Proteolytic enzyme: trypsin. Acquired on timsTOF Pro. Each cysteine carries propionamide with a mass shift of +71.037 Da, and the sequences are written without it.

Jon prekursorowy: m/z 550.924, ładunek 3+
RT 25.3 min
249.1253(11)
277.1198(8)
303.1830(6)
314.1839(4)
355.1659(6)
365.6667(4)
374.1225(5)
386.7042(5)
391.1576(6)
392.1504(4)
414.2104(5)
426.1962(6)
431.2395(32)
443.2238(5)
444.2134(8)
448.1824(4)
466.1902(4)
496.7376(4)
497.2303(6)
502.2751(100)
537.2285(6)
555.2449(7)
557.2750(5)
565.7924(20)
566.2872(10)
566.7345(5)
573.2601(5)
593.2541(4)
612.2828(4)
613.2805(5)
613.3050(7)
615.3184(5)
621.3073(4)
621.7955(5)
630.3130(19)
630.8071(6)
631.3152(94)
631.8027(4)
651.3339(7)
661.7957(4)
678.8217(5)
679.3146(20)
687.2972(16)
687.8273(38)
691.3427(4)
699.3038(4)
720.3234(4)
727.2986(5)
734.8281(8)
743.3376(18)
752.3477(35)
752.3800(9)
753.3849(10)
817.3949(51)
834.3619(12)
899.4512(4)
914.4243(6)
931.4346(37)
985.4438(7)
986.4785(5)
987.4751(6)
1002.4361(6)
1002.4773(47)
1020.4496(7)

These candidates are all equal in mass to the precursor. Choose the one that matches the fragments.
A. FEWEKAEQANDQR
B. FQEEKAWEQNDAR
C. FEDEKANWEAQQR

FEDEKANWEAQQR (C). Matches (b and y ions) = 6 for A, 1 for B and 16 for C.

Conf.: very strong, 99%
Fragment ions: [(502.28, "y4"), (631.32, "y5"), (817.39, "y6"), (1002.48, "y8"), (687.83, "y11++"), (931.43, "y7"), (752.35, "y12++"), (431.24, "y3"), (679.31, "y11-NH3++"), (565.79, "y9++"), (630.31, "y10++"), (743.34, "y12-H2O++"), (834.36, "b7"), (249.13, "a2"), (444.21, "DEKA internal"), (277.12, "b2"), (1020.45, "b8"), (985.44, "y8-NH3"), (613.31, "y5-H2O"), (1002.44, "b8-H2O"), (303.18, "y2"), (914.42, "y7-NH3"), (678.82, "y11-H2O++"), (443.22, "EKAN internal"), (621.80, "y10-NH3++"), (374.12, "EDE internal"), (557.28, "y9-NH3++"), (566.73, "b9-NH3++"), (414.21, "y3-NH3"), (621.31, "y10-H2O++"), (314.18, "KAN internal"), (392.15, "b3"), (720.32, "b6")]